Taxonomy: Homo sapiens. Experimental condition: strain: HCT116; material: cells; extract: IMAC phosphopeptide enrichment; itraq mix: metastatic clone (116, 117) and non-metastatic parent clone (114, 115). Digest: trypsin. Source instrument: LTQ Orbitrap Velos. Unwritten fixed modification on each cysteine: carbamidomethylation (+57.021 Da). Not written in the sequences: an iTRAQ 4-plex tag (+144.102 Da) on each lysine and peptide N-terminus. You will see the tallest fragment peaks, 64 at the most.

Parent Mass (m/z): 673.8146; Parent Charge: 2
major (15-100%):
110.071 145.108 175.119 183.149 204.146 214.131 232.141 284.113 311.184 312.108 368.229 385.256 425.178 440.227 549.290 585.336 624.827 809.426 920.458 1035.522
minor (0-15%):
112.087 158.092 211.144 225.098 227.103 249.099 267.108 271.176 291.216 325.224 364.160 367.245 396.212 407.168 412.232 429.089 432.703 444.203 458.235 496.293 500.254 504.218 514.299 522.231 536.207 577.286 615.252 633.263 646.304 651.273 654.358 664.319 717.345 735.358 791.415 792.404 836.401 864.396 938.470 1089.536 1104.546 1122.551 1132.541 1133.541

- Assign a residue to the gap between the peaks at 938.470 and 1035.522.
  The residue matching the gap of 97.052 is proline (P), residue mass 97.053.

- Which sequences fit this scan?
  * S(ph)PEHSAEPIR 99%

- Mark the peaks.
  110.071 imm. H
112.087 imm. R-NH3
145.108 tag ion
158.092 y1-NH3
175.119 y1
183.149 internal PI-CO
211.144 internal PI
225.098 internal HS
227.103 internal PE
249.099 internal EH-H2O
267.108 internal EH
271.176 y2-NH3
284.113 a1
311.184 b2-H3PO4
312.108 b1
364.160 internal PEH
367.245 y3-H2O
368.229 y3-NH3
385.256 y3
396.212 y7-H2O^2
425.178 internal EHSA
432.703 b7-H3PO4^2
440.227 b3-H3PO4
496.293 y4-H2O
514.299 y4
522.231 internal PEHSA
577.286 b4-H3PO4
585.336 y5
624.827 p-H3PO4^2
651.273 internal PEHSAE
654.358 y6-H2O
664.319 b5-H3PO4
735.358 b6-H3PO4
791.415 y7-H2O
792.404 y7-NH3
809.426 y7
864.396 b7-H3PO4
920.458 y8-H2O
938.470 y8
1035.522 y9

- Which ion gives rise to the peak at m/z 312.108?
  For m/z 312.108, the assignment is b1: the first residue (S), charge 1+.

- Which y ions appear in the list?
  y1, y3, y4, y5, y7, y8 and y9.

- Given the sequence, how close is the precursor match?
  theoretical_mz=673.8147; error=-0.2 ppm.